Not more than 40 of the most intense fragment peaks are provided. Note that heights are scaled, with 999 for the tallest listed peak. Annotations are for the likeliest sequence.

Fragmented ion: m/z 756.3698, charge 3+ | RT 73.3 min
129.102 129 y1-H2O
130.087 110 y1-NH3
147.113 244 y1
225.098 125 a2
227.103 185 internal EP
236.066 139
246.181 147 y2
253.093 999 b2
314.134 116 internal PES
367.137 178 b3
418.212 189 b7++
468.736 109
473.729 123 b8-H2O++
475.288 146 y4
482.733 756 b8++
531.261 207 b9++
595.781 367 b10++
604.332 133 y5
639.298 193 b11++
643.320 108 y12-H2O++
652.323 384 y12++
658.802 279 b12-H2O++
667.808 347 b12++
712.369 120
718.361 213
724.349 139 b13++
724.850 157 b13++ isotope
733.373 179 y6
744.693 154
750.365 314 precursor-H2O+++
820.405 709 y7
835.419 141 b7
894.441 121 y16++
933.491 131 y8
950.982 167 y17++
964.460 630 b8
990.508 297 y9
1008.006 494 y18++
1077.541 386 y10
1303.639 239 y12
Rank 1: DHNIRAQEPESGLSEETQVK
P(correct): 99%
Formula: C93H151N29O37 | Neutral mass: 2266.088 Da

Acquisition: Biological source: Homo sapiens. Enzyme used for proteolysis: trypsin. The method of fragmentation was HCD.